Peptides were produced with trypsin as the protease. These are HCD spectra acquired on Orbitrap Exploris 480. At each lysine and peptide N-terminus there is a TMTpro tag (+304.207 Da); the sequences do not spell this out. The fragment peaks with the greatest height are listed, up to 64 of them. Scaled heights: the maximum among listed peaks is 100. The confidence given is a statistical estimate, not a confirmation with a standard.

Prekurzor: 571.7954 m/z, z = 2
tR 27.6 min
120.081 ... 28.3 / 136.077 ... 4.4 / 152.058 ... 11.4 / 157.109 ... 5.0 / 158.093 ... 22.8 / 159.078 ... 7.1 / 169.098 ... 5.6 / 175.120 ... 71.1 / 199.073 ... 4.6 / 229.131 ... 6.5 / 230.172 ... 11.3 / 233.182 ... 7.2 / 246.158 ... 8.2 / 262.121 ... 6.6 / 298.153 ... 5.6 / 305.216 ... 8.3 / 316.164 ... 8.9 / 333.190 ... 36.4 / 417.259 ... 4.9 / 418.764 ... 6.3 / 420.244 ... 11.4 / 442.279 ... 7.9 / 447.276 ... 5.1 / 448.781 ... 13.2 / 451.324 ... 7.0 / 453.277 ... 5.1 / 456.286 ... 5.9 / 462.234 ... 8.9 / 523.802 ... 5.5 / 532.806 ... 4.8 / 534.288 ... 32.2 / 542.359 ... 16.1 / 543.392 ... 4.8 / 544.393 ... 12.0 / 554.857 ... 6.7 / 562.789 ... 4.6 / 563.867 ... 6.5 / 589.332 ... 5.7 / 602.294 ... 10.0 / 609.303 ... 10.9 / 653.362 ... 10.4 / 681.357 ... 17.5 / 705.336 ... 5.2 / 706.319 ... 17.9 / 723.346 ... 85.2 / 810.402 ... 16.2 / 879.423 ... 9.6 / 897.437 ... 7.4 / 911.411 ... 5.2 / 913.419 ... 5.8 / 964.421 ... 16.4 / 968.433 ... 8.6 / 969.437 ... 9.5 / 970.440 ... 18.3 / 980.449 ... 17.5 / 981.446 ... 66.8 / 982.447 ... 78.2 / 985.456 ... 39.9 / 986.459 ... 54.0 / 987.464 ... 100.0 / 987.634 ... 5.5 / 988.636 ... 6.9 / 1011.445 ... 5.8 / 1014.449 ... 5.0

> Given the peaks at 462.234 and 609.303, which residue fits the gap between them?
With a residue mass of 147.068, phenylalanine (F) matches the gap of 147.069.

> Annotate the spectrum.
120.08,imm(F)
157.11,y1-H2O+
158.09,y1-NH3+
175.12,y1+
229.13,y2-NH3+
246.16,y2+
305.22,cleaved tag
316.16,y3-NH3+
333.19,y3+
420.24,b1+
462.23,y4+
534.29,b2+
562.79,prec-H2O++
609.30,y5+
653.36,a3+
681.36,b3+
705.34,y6-H2O+
706.32,y6-NH3+
723.35,y6+
810.40,b4+
879.42,b5-H2O+
897.44,b5+

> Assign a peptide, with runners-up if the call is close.
1. DNFESAR (prob. 99%)

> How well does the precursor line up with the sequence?
The expected m/z is 571.7917, making the error +6.5 ppm.

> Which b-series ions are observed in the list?
b1, b2, b3, b4 and b5.